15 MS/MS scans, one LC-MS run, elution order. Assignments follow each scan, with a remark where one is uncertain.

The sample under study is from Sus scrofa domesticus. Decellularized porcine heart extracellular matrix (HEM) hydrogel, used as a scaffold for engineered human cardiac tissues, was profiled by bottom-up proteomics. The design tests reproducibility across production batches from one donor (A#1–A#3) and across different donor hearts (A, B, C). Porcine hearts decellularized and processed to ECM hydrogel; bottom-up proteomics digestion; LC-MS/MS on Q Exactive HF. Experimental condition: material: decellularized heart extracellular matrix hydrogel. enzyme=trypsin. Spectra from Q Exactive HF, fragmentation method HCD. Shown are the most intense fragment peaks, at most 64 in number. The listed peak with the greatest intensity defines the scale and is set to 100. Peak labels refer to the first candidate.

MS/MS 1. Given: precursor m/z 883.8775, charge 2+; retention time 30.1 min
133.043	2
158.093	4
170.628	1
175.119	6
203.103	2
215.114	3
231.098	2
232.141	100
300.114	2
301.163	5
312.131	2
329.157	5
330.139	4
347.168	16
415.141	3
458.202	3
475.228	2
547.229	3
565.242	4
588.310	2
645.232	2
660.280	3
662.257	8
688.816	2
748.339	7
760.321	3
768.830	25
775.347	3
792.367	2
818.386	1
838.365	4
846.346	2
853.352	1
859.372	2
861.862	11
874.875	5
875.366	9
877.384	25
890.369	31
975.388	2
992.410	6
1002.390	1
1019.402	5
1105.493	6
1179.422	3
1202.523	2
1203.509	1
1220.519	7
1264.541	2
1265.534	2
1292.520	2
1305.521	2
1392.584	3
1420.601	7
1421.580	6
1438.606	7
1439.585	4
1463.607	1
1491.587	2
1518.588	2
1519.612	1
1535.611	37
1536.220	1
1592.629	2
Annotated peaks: 175.119 is y1 +R; 232.141 is y2 +G; 347.168 is y3 +N[Deamidated]; 475.228 is y4 +Q; 588.310 is y5 +L; 748.339 is y6 +C[Carbamidomethyl]; 877.384 is y7 +E; 992.410 is y8 +D; 1105.493 is y9 +I; 1220.519 is y10 +D; 688.816 is y11++ +R; 768.830 is y12++ +C[Carbamidomethyl]; 231.098 is b2 +TE; 547.229 is b4 +C[Carbamidomethyl]R; 662.257 is b5 +D; 775.347 is b6 +I; 890.369 is b7 +D; 1019.402 is b8 +E; 1292.520 is b10 +C[Carbamidomethyl]L; 1535.611 is b12 +QN[Deamidated]; 1592.629 is b13 +G; 158.093 is y1-NH3; 215.114 is y2-NH3; 329.157 is y3-H2O; 330.139 is y3-NH3; 458.202 is y4-NH3; 859.372 is y7-H2O; 975.388 is y8-NH3; 760.321 is y12-NH3++; 645.232 is b5-NH3; 1002.390 is b8-NH3; 1518.588 is b12-NH3; 203.103 is a2; 874.875 is prec-H2O++; 875.366 is prec-NH3++; 133.043 is immonium C(cam)
Putative IDs:
1. TEC[Carbamidomethyl]RDIDEC[Carbamidomethyl]LQN[Deamidated]GR: 0.99
Modified residues: carbamidomethylation on C3, carbamidomethylation on C9 and deamidation on N12

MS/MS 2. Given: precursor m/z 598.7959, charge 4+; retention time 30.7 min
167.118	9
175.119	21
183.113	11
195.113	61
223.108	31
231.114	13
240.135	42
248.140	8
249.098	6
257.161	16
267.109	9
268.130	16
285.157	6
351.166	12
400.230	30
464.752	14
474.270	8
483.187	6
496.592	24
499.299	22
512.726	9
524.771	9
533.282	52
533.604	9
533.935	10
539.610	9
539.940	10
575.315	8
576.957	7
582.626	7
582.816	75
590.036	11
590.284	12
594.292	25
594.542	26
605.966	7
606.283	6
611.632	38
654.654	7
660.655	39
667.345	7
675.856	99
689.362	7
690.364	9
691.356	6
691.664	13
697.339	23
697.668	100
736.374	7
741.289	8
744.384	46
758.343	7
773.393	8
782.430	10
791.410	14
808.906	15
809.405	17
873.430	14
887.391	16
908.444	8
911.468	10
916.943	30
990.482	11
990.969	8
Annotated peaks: 175.119 is y1 +R; 499.299 is y4 +PVQ; 400.230 is y7++ +SGR; 464.752 is y8++ +E; 533.282 is y9++ +H; 582.816 is y10++ +V; 675.856 is y11++ +W; 744.384 is y12++ +H; 496.592 is y12+++; 808.906 is y13++ +E; 539.610 is y13+++; 873.430 is y14++ +E; 582.626 is y14+++; 916.943 is y15++ +S; 611.632 is y15+++; 990.482 is y16++ +F; 660.655 is y16+++; 285.157 is b2 +[Carbamidomethyl]-QV; 697.339 is b17+++; 782.430 is y7-NH3; 911.468 is y8-NH3; 524.771 is y9-NH3++; 667.345 is y11-NH3++; 268.130 is b2-NH3; 758.343 is b6-H2O; 887.391 is b7-H2O; 512.726 is b8-H2O++; 257.161 is a2; 594.292 is prec-H2O++++; 594.542 is prec-NH3++++; 249.098 is internal EH-H2O; 267.109 is internal EH; 483.187 is internal SEEH; 539.940 is y13+++ iso1; 809.405 is y13++ iso1
Putative IDs:
1. [Carbamidomethyl]-QVQFSEEHWVHESGRPVQR: 0.50
2. anything else: 0.50

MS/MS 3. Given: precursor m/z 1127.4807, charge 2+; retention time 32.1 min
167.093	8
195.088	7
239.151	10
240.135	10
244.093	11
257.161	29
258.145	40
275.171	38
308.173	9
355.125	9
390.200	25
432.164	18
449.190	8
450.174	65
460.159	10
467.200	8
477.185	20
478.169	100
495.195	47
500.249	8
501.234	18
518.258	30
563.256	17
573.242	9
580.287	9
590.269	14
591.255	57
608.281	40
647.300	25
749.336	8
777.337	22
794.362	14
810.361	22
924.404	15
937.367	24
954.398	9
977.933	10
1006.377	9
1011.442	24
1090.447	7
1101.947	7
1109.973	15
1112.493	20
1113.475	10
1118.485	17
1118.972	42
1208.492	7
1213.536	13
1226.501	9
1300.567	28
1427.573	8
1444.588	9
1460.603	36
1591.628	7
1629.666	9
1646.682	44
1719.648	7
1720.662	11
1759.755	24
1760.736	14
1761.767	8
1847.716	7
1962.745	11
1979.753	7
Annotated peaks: 275.171 is y2 +QK; 390.200 is y3 +D; 518.258 is y4 +Q; 647.300 is y5 +E; 810.361 is y6 +Y; 924.404 is y7 +N; 1011.442 is y8 +S; 1112.493 is y9 +T; 1213.536 is y10 +T; 1300.567 is y11 +S; 1460.603 is y12 +C[Carbamidomethyl]; 1646.682 is y13 +W; 1759.755 is y14 +L; 244.093 is b2 +QD; 495.195 is b4 +GH[Carbamidomethyl]; 608.281 is b5 +L; 794.362 is b6 +W; 954.398 is b7 +C[Carbamidomethyl]; 1444.588 is b12; 257.161 is y2-H2O; 258.145 is y2-NH3; 500.249 is y4-H2O; 501.234 is y4-NH3; 1629.666 is y13-NH3; 477.185 is b4-H2O; 478.169 is b4-NH3; 590.269 is b5-H2O; 591.255 is b5-NH3; 777.337 is b6-NH3; 937.367 is b7-NH3; 1226.501 is b10-NH3; 1427.573 is b12-NH3; 1847.716 is b15-NH3; 1962.745 is b16-NH3; 467.200 is a4; 580.287 is a5; 1118.485 is prec-H2O++; 1118.972 is prec-NH3++; 308.173 is internal H[Carbamidomethyl]L
Putative IDs:
1. QDGH[Carbamidomethyl]LWC[Carbamidomethyl]STTSNYEQDQK: 0.70
2. anything else: 0.30

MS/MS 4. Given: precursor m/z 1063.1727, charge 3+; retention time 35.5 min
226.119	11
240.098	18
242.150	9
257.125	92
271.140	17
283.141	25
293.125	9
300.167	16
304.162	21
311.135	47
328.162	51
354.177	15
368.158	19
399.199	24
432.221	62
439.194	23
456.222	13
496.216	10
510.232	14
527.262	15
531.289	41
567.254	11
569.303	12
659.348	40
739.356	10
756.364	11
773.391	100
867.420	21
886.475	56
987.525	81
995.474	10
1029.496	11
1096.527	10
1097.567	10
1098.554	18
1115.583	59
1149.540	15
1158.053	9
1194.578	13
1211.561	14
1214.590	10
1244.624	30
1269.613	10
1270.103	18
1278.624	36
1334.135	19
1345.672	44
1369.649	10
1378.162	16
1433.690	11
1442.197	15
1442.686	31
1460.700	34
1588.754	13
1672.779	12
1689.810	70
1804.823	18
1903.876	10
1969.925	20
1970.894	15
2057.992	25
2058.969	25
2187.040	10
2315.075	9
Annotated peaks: no ion series assigned
Putative IDs: none found

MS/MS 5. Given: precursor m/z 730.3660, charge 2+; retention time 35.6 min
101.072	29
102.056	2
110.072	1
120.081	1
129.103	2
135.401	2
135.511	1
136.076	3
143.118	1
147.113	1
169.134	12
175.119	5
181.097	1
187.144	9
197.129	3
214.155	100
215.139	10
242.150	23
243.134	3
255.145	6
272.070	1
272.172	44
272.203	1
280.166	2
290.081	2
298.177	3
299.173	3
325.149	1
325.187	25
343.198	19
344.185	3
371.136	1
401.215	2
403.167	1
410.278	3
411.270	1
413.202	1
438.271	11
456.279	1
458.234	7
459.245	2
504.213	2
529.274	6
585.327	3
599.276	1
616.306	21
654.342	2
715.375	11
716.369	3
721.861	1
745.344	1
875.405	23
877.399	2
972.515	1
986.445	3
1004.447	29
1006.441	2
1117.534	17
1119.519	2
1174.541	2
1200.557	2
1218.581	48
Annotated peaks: 175.119 is y1 +R; 272.172 is y2 +P; 401.215 is y3 +E; 458.234 is y4 +G; 529.274 is y5 +A; 616.306 is y6 +S; 715.375 is y7 +V; 875.405 is y8 +C[Carbamidomethyl]; 1004.447 is y9 +E; 1117.534 is y10 +L; 1218.581 is y11 +T; 242.150 is b2 +[Carbamidomethyl]-AI; 343.198 is b3 +T; 456.279 is b4 +L; 585.327 is b5 +E; 255.145 is y2-NH3; 599.276 is y6-NH3; 986.445 is y9-H2O; 325.187 is b3-H2O; 438.271 is b4-H2O; 101.072 is a1; 214.155 is a2; 187.144 is internal IT-CO; 197.129 is internal IT-H2O; 215.139 is internal IT; 243.134 is internal LE; 272.070 is internal EC[Carbamidomethyl]-H2O; 290.081 is internal EC[Carbamidomethyl]; 403.167 is internal LEC[Carbamidomethyl]; 504.213 is internal TLEC[Carbamidomethyl]; 102.056 is immonium E
Putative IDs:
1. [Carbamidomethyl]-AITLEC[Carbamidomethyl]VSAGEPR: 0.65
2. anything else: 0.35

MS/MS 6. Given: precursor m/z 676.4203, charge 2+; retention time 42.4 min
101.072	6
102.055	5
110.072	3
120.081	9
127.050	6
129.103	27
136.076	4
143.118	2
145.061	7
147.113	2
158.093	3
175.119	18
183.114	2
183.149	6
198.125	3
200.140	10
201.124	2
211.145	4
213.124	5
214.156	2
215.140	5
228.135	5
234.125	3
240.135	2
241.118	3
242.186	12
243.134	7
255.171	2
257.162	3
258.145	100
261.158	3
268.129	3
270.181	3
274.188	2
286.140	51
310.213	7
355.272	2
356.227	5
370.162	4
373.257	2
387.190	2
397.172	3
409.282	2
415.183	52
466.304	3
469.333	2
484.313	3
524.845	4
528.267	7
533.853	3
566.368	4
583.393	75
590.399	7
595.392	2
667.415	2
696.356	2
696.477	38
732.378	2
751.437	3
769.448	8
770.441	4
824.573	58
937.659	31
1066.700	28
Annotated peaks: 175.119 is y1 +R; 274.188 is y2 +V; 373.257 is y3 +V; 583.393 is y5 +PI; 696.477 is y6 +I; 824.573 is y7 +K; 937.659 is y8 +I; 469.333 is y8++; 1066.700 is y9 +E; 533.853 is y9++; 590.399 is y10++ +L; 286.140 is b2 +[Carbamidomethyl]-DL; 415.183 is b3 +E; 528.267 is b4 +I; 769.448 is b6 +KI; 158.093 is y1-NH3; 257.162 is y2-NH3; 356.227 is y3-NH3; 566.368 is y5-NH3; 524.845 is y9-H2O++; 268.129 is b2-H2O; 397.172 is b3-H2O; 751.437 is b6-H2O; 145.061 is a1; 258.145 is a2; 387.190 is a3; 667.415 is prec-H2O++; 183.149 is internal IP-CO; 211.145 is internal IP; 215.140 is internal LE-CO; 242.186 is internal IK; 243.134 is internal LE; 310.213 is internal PIV; 355.272 is internal IKI; 409.282 is internal PIVV; 484.313 is internal LEIK; 102.055 is immonium E
Putative IDs:
1. [Carbamidomethyl]-DLEIKIPIVVR: 0.85
2. D[Carbamidomethyl]LEIKIPIVVR: 0.05
Localization is not certain.
Modified residues: carbamidomethylation on the N-terminus
Protein's organism: Sus scrofa

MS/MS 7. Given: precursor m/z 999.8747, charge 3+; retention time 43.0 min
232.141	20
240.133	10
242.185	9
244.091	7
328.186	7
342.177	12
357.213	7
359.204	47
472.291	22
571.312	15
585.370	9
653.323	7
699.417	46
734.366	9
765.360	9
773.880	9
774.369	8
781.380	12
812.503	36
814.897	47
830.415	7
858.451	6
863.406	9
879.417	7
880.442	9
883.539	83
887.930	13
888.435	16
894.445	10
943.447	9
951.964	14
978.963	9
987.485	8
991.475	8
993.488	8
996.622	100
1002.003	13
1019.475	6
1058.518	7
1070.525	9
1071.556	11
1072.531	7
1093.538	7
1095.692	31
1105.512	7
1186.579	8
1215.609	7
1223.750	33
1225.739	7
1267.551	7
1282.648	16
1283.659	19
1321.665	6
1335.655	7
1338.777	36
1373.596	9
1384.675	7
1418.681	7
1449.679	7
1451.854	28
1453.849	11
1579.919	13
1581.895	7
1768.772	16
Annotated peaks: 359.204 is y3 +PSR; 472.291 is y4 +L; 585.370 is y5 +L; 699.417 is y6 +N; 812.503 is y7 +I; 883.539 is y8 +A; 996.622 is y9 +I; 1095.692 is y10 +V; 1223.750 is y11 +Q; 1338.777 is y12 +D; 1451.854 is y13 +L; 1579.919 is y14 +Q; 328.186 is b3 +VDL; 571.312 is b5 +KD; 734.366 is b6 +Y; 863.406 is b7 +E; 1105.512 is b9 +NQ; 1418.681 is b11 +QK[Carbamidomethyl]; 773.880 is b12++ +Q; 830.415 is b13++ +L; 887.930 is b14++ +D; 951.964 is b15++ +Q; 1093.538 is b18++ +VIA; 342.177 is y3-NH3; 765.360 is b12-NH3++; 879.417 is b14-NH3++; 943.447 is b15-NH3++; 242.185 is internal LK; 244.091 is internal EN; 357.213 is internal DLK; 888.435 is b14++ iso1
Putative IDs:
1. VDLKDYENQQK[Carbamidomethyl]QLDQVIAINLLPSR: 0.70
2. anything else: 0.30

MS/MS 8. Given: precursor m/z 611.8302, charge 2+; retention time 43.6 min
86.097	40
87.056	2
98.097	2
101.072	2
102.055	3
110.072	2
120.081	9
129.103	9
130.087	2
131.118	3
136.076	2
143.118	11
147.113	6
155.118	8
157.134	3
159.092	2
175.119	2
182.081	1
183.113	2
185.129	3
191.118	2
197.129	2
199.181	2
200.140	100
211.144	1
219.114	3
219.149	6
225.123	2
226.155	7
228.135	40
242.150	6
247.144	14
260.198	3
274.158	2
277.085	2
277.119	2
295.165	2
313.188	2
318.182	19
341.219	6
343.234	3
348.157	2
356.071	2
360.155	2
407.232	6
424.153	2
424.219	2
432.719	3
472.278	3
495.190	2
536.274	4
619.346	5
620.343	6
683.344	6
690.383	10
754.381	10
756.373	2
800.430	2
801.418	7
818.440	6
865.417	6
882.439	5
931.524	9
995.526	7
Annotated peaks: 147.113 is y1 +K; 260.198 is y2 +L; 407.232 is y3 +M[Oxidation]; 536.274 is y4 +E; 683.344 is y5 +F; 754.381 is y6 +A; 882.439 is y7 +Q; 995.526 is y8 +L; 228.135 is b2 +[Carbamidomethyl]-GL; 341.219 is b3 +L; 129.103 is y1-H2O; 130.087 is y1-NH3; 343.234 is y3-CH4SO; 472.278 is y4-CH4SO; 619.346 is y5-CH4SO; 690.383 is y6-CH4SO; 818.440 is y7-CH4SO; 865.417 is y7-NH3; 432.719 is y7-H2O++; 931.524 is y8-CH4SO; 87.056 is a1; 200.140 is a2; 191.118 is internal AF-CO; 219.114 is internal AF; 242.150 is internal LQ; 277.085 is internal EM[Oxidation]; 277.119 is internal FE; 313.188 is internal LQA; 348.157 is internal AFE; 424.153 is internal FEM[Oxidation]; 495.190 is internal AFEM[Oxidation]; 86.097 is immonium L/I; 101.072 is immonium Q; 102.055 is immonium E; 120.081 is immonium F
Putative IDs:
1. [Carbamidomethyl]-GLLQAFEM[Oxidation]LK: 0.70
2. anything else: 0.30

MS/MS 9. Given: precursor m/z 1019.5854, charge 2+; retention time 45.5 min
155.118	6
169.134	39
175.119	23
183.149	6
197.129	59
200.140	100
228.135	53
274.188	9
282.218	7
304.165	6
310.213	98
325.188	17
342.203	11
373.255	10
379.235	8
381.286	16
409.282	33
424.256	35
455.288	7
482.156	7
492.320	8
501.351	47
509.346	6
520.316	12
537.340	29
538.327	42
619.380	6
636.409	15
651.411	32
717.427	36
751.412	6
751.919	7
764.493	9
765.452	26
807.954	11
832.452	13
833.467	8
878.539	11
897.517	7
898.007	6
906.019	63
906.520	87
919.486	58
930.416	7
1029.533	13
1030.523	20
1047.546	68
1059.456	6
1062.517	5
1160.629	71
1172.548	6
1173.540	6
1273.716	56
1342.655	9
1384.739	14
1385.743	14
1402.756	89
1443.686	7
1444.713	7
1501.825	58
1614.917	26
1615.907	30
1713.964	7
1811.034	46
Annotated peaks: 175.119 is y1 +R; 274.188 is y2 +V; 373.255 is y3 +V; 501.351 is y4 +K; 717.427 is y6 +TD; 832.452 is y7 +D; 919.486 is y8 +S; 1047.546 is y9 +Q; 1160.629 is y10 +L; 1273.716 is y11 +L; 1402.756 is y12 +E; 1501.825 is y13 +V; 751.412 is y13++; 1614.917 is y14 +L; 807.954 is y14++; 1713.964 is y15 +V; 1811.034 is y16 +P; 906.019 is y16++; 228.135 is b2 +[Carbamidomethyl]-GL; 325.188 is b3 +P; 424.256 is b4 +V; 537.340 is b5 +L; 636.409 is b6 +V; 765.452 is b7 +E; 878.539 is b8 +L; 1029.533 is y9-H2O; 1030.523 is y9-NH3; 1384.739 is y12-H2O; 200.140 is a2; 509.346 is a5; 169.134 is internal PV-CO; 197.129 is internal PV; 310.213 is internal LPV; 342.203 is internal LVE; 409.282 is internal PVLV; 455.288 is internal LVEL; 538.327 is internal PVLVE; 651.411 is internal PVLVEL; 751.919 is y13++ iso1; 906.520 is y16++ iso1; 1385.743 is y12-H2O iso1
Putative IDs:
1. [Carbamidomethyl]-GLPVLVELLQSDTDKVVR: 0.70
2. anything else: 0.30

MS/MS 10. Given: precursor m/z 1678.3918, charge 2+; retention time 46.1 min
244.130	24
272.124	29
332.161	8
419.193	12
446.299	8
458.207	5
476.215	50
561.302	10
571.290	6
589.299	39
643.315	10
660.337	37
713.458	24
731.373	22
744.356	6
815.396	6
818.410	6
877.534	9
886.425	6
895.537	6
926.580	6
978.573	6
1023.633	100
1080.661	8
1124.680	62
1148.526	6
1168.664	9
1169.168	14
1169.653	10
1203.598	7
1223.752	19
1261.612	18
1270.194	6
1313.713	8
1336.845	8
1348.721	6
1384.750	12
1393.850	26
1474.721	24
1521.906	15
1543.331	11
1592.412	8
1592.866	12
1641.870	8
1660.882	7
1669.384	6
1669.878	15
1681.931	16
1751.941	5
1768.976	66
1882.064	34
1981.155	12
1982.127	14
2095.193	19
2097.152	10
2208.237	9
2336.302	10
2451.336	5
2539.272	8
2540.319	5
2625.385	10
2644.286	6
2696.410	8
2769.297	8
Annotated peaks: 446.299 is y4; 713.458 is y7 +PGI; 926.580 is y9 +GR; 1023.633 is y10 +P; 1124.680 is y11 +T; 1223.752 is y12 +V; 1336.845 is y13 +L; 1393.850 is y14 +G; 1521.906 is y15 +Q; 1681.931 is y16 +C[Carbamidomethyl]; 1768.976 is y17 +S; 1882.064 is y18 +I; 1981.155 is y19 +V; 2095.193 is y20 +N; 2208.237 is y21 +L; 2336.302 is y22 +Q; 1168.664 is y22++; 2451.336 is y23 +D; 2625.385 is y25 +SS; 2696.410 is y26 +A; 1348.721 is y26++; 272.124 is b2 +[Carbamidomethyl]-DV; 419.193 is b3 +F; 476.215 is b4 +G; 589.299 is b5 +L; 660.337 is b6 +A; 731.373 is b7 +A; 818.410 is b8 +S; 1148.526 is b11 +SDQ; 1261.612 is b12 +L; 1474.721 is b14 +NV; 1751.941 is y17-NH3; 458.207 is b4-H2O; 571.290 is b5-H2O; 244.130 is a2; 561.302 is a5; 1669.384 is prec-H2O++; 1669.878 is prec-NH3++; 1169.168 is y22++ iso1
Putative IDs:
1. [Carbamidomethyl]-DVFGLAASSDQLNVISC[Carbamidomethyl]QGLVTPGRPGISLVK: 0.75
2. anything else: 0.25

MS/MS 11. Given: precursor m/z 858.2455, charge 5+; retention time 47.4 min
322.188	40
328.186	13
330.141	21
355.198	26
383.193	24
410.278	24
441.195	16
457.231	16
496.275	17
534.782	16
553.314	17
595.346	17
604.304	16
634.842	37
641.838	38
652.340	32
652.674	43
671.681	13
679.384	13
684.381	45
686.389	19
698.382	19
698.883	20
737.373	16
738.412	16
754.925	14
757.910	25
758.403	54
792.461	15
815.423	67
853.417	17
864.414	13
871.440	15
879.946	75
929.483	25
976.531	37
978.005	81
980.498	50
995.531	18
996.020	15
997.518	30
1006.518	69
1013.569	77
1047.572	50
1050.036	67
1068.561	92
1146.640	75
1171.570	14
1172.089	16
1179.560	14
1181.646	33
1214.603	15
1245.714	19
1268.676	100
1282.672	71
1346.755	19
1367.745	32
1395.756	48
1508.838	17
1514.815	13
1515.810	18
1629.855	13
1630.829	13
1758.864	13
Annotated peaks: no ion series assigned
Putative IDs: unidentified

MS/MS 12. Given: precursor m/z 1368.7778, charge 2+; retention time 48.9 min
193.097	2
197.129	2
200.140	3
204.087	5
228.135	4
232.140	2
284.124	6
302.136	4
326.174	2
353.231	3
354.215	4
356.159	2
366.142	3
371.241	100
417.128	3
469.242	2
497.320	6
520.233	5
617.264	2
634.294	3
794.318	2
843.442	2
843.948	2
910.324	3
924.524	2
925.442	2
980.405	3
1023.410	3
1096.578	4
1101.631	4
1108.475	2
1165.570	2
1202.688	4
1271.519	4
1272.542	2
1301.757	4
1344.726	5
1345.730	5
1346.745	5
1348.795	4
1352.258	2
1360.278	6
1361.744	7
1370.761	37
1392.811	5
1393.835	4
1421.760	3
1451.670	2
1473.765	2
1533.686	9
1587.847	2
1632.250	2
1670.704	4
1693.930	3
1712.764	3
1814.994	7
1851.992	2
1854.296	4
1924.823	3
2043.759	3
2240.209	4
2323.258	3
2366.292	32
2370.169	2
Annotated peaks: 371.241 is y3 +PVR; 1344.726 is y13; 1473.765 is y14 +E; 2240.209 is y22; 228.135 is b2 +[Carbamidomethyl]-GL; 497.320 is b4 +LR; 924.524 is b9; 1392.811 is b13; 2366.292 is b23; 353.231 is y3-H2O; 354.215 is y3-NH3; 469.242 is y4-NH3; 200.140 is a2; 1360.278 is prec-NH3++; 197.129 is internal PV; 1345.730 is y13 iso1; 1346.745 is y13 iso2
Putative IDs:
1. [Carbamidomethyl]-GLLRPSTAALLLEAQAATGFLVDPVR: 0.40
2. anything else: 0.60

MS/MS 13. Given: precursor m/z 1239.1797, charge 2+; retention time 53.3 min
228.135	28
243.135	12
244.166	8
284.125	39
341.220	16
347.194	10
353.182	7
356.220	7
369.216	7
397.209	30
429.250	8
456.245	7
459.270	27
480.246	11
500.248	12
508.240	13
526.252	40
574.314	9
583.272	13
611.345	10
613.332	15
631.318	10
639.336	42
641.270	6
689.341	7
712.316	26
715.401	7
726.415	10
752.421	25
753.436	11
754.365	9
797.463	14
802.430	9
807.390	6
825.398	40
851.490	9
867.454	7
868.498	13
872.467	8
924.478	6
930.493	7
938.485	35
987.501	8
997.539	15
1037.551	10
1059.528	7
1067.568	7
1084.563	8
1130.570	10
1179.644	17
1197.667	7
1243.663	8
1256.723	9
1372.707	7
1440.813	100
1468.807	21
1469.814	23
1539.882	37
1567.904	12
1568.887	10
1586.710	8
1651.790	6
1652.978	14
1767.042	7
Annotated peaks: 244.166 is y2 +PK; 715.401 is y7; 1256.723 is y12; 1440.813 is y14 +PS; 1539.882 is y15 +V; 1652.978 is y16 +I; 284.125 is b3 +ADP; 583.272 is b6 +GEL; 712.316 is b7 +E; 825.398 is b8 +L; 938.485 is b9 +I; 1037.551 is b10 +V; 807.390 is b8-H2O; 353.182 is internal PSPA; 356.220 is internal LEL; 397.209 is internal PGEL; 429.250 is internal PAFI; 500.248 is internal PSPAF; 526.252 is internal PGELE; 613.332 is internal PSPAFI; 639.336 is internal PGELEL
Putative IDs:
1. ADPGELELIVPSPAFILAAESLPK: 0.90
Modified residues: none

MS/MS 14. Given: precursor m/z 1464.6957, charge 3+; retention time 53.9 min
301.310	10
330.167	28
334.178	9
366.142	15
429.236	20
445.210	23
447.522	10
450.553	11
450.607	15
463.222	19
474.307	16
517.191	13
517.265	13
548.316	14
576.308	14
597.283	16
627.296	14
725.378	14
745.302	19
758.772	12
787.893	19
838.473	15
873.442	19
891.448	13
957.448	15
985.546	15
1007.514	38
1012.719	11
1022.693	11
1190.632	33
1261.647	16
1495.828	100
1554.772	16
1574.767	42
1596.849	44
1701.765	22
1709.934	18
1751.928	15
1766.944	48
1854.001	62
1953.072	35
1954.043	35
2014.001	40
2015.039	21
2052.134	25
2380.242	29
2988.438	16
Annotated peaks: 597.283 is y5; 725.378 is y6 +K; 838.473 is y7 +L; 985.546 is y8 +F; 1261.647 is y10 +EF; 1574.767 is y13 +PTD; 787.893 is y13++; 334.178 is b3 +FVS; 463.222 is b4 +E; 576.308 is b5 +I; 891.448 is b8 +VDT; 445.210 is b4-H2O; 873.442 is b8-H2O; 330.167 is internal SEI; 429.236 is internal VSEI
Putative IDs:
1. FVSEIVDTVYEGGDSIQVGLVQYN[Deamidated]SDPTDEFFLKDFSTK isolated at M+2: 0.45
2. FVSEIVDTVYEGGDSIQVGLVQYNSDPTDEFFLKDFSTK isolated at M+3: 0.15
3. FVSEIVDTVYEGGDSIQ[Deamidated]VGLVQYNSDPTDEFFLKDFSTK isolated at M+2: 0.15
4. FVSEIVDTVYEGGDSIQVGLVQ[Deamidated]YNSDPTDEFFLKDFSTK isolated at M+2: 0.10
The 1 Da shift has two readings: isotope or deamidation.

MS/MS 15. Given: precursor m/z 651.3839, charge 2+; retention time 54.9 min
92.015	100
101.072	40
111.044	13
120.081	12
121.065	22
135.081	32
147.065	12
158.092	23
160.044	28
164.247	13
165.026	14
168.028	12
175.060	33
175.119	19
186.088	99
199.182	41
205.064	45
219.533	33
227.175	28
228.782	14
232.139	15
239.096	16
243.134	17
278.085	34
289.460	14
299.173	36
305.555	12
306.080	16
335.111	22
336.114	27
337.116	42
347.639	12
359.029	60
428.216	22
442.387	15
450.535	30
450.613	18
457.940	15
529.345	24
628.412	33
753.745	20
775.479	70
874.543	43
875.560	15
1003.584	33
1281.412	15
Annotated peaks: 175.119 is y1 +R; 232.139 is y2 +G; 529.345 is y5 +VVV; 628.412 is y6 +V; 775.479 is y7 +F; 874.543 is y8 +V; 1003.584 is y9 +E; 186.088 is b2 +[Carbamidomethyl]-AG; 299.173 is b3 +L; 428.216 is b4 +E; 101.072 is a1; 158.092 is a2; 120.081 is immonium F
Putative IDs:
1. [Carbamidomethyl]-AGLEVFVVVVGR: 0.70
2. anything else: 0.30